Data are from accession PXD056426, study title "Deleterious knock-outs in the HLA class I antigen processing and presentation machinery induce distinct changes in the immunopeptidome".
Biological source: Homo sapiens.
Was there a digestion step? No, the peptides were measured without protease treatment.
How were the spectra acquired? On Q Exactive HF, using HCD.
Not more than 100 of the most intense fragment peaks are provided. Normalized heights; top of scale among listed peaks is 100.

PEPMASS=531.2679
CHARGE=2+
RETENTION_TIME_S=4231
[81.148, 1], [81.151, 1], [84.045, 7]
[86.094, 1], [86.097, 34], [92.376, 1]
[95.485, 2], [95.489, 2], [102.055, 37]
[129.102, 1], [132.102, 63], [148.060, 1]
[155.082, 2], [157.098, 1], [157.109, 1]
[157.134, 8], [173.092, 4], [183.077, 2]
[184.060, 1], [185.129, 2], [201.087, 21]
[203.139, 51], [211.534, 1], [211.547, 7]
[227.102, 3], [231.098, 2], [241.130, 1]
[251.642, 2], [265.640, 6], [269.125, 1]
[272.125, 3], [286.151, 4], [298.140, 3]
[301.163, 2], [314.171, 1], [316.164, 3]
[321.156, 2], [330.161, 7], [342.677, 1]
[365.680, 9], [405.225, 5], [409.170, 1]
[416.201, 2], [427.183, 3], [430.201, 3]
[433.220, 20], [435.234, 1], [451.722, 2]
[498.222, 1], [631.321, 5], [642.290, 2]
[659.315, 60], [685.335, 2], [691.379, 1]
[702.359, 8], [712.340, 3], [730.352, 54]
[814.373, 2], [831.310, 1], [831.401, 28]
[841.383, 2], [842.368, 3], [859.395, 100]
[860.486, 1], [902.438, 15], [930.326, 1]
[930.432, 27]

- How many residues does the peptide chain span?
  Residue count: 9.

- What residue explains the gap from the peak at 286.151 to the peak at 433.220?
  That is a gap of 147.069, so it matches phenylalanine (F) (residue mass 147.068).

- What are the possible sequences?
  1) REFPEAEAL, 0.99

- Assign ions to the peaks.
  859.395 b7 | 132.102 y1 | 659.315 b5 | 730.352 b6 | 203.139 y2 | 102.055 immonium E | 86.097 immonium L/I | 831.401 a7 | 930.432 b8 | 201.087 int. EA | 433.220 b3 | 902.438 a8 | 365.680 b6(2+) | 702.359 a6 | 84.045 immonium E-H2O | 330.161 b5(2+) | 265.640 b4(2+) | 405.225 a3 | 631.321 a5 | 286.151 b2 | 173.092 int. EA-CO | 227.102 int. PE | 427.183 int. PEAE | 430.201 b7(2+) | 712.340 b6-H2O | 298.140 int. PEA | 842.368 b7-NH3 | 272.125 int. AEA | 185.129 y2-H2O | 642.290 b5-NH3 | 841.383 b7-H2O | 183.077 int. EA-H2O | 321.156 b5-H2O(2+) | 314.171 y3-H2O | 498.222 int. PEAEA | 269.125 b2-NH3